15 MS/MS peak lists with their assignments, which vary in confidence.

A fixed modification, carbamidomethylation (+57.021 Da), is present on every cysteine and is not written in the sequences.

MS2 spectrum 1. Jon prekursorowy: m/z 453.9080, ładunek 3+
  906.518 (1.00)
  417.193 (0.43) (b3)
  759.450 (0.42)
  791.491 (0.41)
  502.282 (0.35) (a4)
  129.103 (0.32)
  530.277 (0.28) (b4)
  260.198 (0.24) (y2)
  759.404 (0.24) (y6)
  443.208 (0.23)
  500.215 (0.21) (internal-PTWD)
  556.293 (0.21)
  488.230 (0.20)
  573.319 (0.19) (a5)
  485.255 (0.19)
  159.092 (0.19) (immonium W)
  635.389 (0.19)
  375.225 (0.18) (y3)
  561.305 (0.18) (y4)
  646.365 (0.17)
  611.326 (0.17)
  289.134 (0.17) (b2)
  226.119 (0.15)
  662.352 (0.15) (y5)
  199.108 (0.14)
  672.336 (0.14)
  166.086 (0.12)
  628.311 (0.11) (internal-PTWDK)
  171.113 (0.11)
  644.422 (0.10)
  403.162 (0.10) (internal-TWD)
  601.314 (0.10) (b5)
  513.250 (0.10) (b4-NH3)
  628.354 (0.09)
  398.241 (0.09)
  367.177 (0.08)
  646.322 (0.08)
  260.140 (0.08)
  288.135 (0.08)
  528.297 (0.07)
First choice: CKQLAPTWDKL
P(correct): 0.99
Formula: C61H98N16O17S; Matched intensity: 40%; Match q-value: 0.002; Observed mass: 1358.702 Da

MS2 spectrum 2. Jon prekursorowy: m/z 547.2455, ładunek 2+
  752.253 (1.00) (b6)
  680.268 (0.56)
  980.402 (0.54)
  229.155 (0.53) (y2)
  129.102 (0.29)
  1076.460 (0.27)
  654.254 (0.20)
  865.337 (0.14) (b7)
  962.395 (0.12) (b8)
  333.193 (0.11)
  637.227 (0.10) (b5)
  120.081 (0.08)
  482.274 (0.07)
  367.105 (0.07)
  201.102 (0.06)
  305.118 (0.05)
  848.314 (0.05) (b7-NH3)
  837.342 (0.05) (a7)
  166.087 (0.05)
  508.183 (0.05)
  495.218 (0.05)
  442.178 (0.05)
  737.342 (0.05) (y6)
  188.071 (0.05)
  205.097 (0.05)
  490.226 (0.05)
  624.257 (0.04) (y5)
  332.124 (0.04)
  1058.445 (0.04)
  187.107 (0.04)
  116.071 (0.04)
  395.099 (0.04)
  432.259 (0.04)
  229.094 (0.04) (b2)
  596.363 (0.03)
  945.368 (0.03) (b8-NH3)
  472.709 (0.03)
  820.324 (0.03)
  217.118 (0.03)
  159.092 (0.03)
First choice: NNQIEDLPL + a calcium ion in place of two protons (+37.947 Da) (site open)
P(correct): 0.90
Observed mass: 1092.476 Da

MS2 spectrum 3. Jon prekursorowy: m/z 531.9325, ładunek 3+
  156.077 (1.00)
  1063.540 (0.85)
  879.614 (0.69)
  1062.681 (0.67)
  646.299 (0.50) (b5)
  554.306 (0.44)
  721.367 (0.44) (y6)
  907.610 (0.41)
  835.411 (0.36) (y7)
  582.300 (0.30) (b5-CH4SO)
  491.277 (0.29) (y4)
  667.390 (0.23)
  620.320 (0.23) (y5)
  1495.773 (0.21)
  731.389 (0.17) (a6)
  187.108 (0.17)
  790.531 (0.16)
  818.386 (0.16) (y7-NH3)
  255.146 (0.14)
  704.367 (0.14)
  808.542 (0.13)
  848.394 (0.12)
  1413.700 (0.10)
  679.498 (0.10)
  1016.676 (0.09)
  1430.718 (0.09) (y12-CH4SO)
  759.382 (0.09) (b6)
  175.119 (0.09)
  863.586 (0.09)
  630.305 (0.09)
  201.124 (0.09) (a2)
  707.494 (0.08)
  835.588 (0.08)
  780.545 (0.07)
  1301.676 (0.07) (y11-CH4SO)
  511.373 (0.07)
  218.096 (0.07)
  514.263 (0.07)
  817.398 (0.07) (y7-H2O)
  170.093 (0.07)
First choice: VERNM[Oxidation]INTEGRKM
P(correct): 0.90
Formula: C63H112N22O22S2; Matched intensity: 31%; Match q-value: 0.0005; Observed mass: 1592.776 Da

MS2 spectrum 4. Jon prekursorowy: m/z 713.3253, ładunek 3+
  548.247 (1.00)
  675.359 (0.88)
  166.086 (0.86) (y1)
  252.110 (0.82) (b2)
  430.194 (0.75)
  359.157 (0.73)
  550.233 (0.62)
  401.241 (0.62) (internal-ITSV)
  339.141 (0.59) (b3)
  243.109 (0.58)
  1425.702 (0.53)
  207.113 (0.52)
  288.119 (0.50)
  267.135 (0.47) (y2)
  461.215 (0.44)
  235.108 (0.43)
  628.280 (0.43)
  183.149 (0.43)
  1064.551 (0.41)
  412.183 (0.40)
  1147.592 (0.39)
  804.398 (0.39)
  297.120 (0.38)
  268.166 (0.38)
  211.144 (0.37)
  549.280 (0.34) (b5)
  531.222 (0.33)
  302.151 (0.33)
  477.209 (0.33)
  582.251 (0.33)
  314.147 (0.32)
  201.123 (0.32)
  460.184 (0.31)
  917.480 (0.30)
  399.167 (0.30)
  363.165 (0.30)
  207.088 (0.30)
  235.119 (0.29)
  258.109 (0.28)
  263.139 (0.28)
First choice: HNSPITSVDW[Dioxidation]HPHETTTF
P(correct): 0.35
Observed mass: 2136.954 Da

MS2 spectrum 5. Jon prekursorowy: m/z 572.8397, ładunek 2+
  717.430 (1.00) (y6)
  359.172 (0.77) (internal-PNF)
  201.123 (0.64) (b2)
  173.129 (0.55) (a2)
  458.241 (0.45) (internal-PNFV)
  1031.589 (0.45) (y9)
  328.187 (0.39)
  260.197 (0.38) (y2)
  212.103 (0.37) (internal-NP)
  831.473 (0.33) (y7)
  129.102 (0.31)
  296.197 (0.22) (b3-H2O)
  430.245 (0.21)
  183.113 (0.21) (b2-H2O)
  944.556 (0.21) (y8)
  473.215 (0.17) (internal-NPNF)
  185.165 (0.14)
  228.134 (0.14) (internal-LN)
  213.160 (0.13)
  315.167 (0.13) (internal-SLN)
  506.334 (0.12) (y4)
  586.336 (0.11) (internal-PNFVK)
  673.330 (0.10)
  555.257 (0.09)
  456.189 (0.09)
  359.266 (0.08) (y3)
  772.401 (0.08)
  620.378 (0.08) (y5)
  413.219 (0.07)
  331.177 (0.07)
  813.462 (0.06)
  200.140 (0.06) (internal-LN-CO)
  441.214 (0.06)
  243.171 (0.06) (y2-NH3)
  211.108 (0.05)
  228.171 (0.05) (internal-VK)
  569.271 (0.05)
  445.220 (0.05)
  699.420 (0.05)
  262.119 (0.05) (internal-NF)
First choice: ISLNPNFVKL
P(correct): 0.99
Formula: C54H89N13O14; Matched intensity: 77%; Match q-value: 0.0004; Observed mass: 1143.665 Da

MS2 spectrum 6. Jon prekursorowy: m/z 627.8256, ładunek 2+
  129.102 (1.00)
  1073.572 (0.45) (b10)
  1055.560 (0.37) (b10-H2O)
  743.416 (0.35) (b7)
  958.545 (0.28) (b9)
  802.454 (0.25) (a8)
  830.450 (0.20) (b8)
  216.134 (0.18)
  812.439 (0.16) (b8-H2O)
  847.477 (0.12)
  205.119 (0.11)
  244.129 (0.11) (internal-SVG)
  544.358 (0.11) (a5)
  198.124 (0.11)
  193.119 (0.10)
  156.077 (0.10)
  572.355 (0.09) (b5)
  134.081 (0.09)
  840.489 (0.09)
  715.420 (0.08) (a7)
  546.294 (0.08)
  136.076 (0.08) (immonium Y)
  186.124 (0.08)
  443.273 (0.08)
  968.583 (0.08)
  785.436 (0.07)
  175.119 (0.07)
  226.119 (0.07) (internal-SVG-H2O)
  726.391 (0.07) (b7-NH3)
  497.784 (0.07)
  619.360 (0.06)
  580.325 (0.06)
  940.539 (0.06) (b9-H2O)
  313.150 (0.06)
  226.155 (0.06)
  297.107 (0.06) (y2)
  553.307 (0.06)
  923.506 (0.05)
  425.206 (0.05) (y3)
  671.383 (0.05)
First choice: KRTSVGNSKDY
P(correct): 0.99
Formula: C52H87N17O19; Matched intensity: 50%; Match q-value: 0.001; Observed mass: 1253.637 Da

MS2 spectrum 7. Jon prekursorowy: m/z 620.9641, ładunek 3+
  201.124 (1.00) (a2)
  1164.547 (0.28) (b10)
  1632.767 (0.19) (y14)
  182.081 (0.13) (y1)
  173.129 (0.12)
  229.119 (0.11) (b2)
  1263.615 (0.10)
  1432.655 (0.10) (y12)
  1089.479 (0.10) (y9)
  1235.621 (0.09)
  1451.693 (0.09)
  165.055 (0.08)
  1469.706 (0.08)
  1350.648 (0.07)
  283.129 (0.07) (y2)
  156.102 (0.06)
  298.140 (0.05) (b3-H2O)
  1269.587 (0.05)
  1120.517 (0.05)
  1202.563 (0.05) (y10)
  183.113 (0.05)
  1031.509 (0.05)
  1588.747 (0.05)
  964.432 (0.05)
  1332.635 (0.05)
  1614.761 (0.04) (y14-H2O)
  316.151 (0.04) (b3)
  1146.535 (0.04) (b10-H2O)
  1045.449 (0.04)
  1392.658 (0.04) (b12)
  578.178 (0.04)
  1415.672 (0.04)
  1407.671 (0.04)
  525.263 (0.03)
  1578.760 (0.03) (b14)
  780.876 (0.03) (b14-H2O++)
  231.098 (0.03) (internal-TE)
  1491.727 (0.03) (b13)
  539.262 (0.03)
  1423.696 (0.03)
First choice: DISITELPEKIDVSTY + a calcium ion in place of two protons (+37.947 Da) (site open)
P(correct): 0.90
Observed mass: 1859.870 Da

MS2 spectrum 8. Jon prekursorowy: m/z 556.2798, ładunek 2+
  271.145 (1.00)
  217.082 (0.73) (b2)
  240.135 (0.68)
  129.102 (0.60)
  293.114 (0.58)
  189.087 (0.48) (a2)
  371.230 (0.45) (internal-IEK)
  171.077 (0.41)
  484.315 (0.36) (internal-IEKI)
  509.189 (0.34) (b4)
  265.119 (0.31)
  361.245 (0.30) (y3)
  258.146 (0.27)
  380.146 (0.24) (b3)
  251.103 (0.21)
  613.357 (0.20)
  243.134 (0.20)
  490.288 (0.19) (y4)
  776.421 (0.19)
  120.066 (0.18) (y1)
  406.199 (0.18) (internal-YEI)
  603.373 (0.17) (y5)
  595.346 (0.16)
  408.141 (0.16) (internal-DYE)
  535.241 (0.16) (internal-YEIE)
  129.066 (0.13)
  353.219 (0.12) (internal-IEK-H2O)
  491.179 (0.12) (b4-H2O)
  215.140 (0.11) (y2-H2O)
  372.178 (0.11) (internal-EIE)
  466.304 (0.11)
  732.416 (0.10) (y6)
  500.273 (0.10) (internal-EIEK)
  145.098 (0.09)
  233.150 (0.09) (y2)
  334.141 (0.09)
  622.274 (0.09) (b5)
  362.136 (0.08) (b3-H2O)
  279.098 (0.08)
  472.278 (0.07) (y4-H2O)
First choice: TDYEIEKIT
P(correct): 0.99
Formula: C49H78N10O19; Matched intensity: 48%; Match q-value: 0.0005; Observed mass: 1110.545 Da

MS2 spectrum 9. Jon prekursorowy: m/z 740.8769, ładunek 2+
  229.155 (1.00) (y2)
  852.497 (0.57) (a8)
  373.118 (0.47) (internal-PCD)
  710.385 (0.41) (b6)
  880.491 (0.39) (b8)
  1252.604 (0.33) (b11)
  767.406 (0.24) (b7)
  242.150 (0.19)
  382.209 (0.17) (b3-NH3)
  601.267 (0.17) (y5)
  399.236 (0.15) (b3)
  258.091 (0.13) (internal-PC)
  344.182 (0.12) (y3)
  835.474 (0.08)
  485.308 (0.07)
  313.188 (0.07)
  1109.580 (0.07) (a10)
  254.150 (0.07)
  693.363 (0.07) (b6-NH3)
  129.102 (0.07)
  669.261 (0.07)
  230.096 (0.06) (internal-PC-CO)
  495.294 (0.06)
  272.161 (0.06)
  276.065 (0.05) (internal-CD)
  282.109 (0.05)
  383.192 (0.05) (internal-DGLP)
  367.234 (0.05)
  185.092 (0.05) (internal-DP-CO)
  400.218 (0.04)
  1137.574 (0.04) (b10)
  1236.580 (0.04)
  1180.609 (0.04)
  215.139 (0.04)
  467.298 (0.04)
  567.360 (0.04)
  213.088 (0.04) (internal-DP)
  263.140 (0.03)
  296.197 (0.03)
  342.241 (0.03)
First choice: RIEPVDGLPCDPL
P(correct): 0.99
Formula: C64H105N17O21S; Matched intensity: 79%; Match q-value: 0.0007; Observed mass: 1479.739 Da

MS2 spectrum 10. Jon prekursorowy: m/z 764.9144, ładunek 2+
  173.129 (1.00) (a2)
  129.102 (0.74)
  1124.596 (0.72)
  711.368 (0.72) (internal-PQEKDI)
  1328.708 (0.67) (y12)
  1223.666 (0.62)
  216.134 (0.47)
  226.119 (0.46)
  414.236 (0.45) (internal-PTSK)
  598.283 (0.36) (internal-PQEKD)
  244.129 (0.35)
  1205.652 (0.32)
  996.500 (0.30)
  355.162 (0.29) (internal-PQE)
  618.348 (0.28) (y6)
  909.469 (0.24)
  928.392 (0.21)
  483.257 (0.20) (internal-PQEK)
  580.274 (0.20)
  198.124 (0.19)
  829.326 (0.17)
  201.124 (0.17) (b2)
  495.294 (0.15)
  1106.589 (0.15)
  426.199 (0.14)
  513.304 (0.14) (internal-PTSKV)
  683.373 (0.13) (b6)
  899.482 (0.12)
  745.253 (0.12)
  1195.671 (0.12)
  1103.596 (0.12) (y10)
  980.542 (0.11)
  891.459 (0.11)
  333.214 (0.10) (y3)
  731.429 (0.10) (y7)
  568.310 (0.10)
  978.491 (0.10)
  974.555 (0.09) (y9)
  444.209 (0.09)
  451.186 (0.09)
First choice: TVPQEKDIPTSKVS
P(correct): 0.99
Formula: C66H113N17O24; Matched intensity: 43%; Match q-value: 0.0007; Observed mass: 1527.814 Da

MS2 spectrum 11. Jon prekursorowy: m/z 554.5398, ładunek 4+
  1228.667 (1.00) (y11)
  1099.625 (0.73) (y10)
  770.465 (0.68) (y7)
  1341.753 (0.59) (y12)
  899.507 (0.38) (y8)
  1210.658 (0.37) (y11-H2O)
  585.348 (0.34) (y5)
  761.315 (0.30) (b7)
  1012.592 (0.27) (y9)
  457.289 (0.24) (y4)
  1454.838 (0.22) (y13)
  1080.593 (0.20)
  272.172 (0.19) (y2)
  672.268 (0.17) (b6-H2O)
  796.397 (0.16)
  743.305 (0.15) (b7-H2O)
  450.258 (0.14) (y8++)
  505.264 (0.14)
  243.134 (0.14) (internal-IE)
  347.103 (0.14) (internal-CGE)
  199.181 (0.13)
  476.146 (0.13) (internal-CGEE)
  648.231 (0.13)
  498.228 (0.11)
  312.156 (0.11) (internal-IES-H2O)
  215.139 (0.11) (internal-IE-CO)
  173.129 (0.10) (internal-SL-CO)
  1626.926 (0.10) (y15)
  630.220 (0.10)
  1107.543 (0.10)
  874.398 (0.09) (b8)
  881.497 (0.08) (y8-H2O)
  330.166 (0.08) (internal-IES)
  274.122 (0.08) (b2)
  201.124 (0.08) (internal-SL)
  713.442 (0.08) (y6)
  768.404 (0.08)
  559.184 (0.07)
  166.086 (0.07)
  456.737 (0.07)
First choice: ICGEETALIESLEGKQGKPR
P(correct): 0.99
Formula: C93H159N27O33S; Matched intensity: 84%; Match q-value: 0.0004; Observed mass: 2214.130 Da

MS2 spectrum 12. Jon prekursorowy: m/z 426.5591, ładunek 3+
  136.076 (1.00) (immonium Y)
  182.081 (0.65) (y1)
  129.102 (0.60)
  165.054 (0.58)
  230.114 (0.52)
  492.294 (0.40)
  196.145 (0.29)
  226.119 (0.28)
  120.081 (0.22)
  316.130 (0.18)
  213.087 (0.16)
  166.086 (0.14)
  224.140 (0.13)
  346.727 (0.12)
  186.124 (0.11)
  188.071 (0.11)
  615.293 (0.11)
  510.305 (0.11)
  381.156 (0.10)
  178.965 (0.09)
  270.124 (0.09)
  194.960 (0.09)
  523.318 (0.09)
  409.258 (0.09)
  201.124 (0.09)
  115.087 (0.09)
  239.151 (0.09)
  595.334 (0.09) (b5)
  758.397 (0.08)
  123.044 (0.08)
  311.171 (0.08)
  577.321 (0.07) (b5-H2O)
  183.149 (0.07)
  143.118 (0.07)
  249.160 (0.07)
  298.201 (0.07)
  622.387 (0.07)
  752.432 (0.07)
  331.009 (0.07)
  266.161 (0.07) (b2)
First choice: KHSKNPQYLY
P(correct): 0.90
Formula: C59H88N16O16; Matched intensity: 25%; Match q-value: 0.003; Observed mass: 1276.655 Da

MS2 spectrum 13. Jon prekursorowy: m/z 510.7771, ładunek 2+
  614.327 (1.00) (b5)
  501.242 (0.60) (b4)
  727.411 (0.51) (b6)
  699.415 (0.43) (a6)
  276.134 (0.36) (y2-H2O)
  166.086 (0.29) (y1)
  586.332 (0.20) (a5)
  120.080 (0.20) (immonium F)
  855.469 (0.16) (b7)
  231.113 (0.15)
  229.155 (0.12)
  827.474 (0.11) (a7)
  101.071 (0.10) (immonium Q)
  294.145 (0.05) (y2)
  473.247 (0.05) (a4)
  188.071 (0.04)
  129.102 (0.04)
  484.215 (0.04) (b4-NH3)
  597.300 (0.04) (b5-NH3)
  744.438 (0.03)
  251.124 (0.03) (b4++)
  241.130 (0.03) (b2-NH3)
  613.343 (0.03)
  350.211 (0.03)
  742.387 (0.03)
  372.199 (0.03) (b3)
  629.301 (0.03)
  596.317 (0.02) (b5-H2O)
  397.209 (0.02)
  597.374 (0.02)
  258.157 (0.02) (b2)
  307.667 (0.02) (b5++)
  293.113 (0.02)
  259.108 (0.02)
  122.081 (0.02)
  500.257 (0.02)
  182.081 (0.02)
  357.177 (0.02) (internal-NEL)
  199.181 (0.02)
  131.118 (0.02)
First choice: TRNELIQF
P(correct): 0.99
Formula: C45H73N13O14; Matched intensity: 87%; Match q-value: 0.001; Observed mass: 1019.540 Da

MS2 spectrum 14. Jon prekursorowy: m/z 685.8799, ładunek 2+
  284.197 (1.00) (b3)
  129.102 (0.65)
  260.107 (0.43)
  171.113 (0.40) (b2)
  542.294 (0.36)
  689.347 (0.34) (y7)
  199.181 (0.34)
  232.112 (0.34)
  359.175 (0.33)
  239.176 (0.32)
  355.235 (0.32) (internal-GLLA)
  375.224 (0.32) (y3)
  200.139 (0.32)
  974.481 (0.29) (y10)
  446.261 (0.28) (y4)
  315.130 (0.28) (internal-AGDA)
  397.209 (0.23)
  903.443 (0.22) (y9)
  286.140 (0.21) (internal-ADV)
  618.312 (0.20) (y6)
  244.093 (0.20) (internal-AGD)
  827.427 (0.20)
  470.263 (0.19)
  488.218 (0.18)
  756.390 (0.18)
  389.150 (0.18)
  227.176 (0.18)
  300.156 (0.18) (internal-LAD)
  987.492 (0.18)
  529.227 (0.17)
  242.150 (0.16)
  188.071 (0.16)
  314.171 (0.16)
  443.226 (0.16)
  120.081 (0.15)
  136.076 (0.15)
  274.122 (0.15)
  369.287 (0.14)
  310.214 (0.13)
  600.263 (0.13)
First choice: IGLLADVAGDAKVE
P(correct): 0.99
Formula: C60H103N15O21; Matched intensity: 40%; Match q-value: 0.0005; Observed mass: 1369.745 Da

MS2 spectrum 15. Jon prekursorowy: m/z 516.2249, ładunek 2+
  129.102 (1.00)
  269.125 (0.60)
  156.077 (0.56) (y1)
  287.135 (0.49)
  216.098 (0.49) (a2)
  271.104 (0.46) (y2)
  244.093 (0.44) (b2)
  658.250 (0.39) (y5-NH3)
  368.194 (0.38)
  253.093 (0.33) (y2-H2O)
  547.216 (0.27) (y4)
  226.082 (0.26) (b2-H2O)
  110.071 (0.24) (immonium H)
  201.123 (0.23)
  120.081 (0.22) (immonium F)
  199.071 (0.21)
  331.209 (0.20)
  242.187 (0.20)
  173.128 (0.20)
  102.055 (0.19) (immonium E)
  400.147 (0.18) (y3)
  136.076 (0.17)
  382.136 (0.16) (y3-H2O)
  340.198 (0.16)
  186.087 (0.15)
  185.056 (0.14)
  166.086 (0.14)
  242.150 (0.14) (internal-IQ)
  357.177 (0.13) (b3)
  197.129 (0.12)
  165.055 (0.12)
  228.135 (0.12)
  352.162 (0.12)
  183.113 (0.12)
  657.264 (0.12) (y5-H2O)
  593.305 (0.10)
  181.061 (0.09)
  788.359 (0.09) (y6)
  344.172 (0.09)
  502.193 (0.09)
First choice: NEIQFEDH
P(correct): 0.99
Formula: C44H62N12O17; Matched intensity: 47%; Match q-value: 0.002; Observed mass: 1030.435 Da

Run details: Organism(s): Caenorhabditis elegans. Proteolysis was carried out with chymotrypsin.